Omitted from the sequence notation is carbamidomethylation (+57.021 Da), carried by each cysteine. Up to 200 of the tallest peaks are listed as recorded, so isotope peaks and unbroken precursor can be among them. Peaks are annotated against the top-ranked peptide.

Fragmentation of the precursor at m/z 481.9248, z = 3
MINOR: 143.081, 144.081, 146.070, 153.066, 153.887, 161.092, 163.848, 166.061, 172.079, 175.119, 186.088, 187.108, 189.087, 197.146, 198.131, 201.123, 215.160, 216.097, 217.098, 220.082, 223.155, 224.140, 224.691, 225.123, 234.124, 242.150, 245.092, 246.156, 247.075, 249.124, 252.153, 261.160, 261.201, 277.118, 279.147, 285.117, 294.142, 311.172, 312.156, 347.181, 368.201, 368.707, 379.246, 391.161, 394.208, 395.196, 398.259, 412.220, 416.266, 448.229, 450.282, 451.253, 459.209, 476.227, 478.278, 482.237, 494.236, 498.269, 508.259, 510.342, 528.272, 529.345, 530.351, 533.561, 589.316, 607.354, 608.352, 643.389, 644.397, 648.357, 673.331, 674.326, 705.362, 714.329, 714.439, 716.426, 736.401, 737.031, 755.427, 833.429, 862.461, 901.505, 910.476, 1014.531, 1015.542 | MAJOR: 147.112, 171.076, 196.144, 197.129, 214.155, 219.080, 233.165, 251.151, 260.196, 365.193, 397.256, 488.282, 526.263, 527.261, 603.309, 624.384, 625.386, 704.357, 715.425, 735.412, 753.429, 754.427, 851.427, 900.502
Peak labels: 147.112 is y1, 260.196 is y2, 397.256 is y3, 510.342 is y4, 624.384 is y5, 753.429 is y6, 900.502 is y7, 1014.531 is y8, 242.150 is b2, 379.246 is y3-H2O, 607.354 is y5-NH3, 735.412 is y6-H2O, 736.401 is y6-NH3, 224.140 is b2-H2O, 225.123 is b2-NH3, 311.172 is b3-H2O, 312.156 is b3-NH3, 412.220 is b4-H2O, 526.263 is b5-H2O, 673.331 is b6-H2O, 214.155 is a2, 365.193 is int NIH, 391.161 is int NFE, 478.278 is int NIHL, 494.236 is int ENIH, 215.160 is a2 M+1, 261.201 is y2 M+1, 398.259 is y3 M+1, 608.352 is y5-NH3 M+1, 625.386 is y5 M+1, 754.427 is y6 M+1, 755.427 is y6 M+2, 901.505 is y7 M+1, 1015.542 is y8 M+1
Ranked matches: {"QISTNFENIHLK": "near certain, 99%"}
Elemental formula: C64H102N18O20
Explained intensity: 38%
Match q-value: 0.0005
Protein match: Uncharacterized protein (Bd2680, Q6MJT8)
Protein's organism: Bdellovibrio bacteriovorus
Observed mass: 1442.753 Da
Order not shown by the fragments: Q1-I2, S3-T4
Likely also present: IFTDLEAR, 2+, precursor 482.76. Ions: 175.119 is y1, 246.156 is y2, 261.160 is b2, 488.282 is y4, 603.309 is y5, 704.357 is y6, 851.427 is y7

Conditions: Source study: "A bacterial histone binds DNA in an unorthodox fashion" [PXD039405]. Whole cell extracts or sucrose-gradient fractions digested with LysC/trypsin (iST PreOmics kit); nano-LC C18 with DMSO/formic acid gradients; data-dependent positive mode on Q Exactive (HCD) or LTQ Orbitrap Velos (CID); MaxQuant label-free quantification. Recorded for this sample: organism: Bdellovibrio bacteriovorus; material: cells; extract: whole cell extract; method: Q Exactive, HCD, 120 min gradient. Digestion protease: trypsin. Fragmentation = HCD.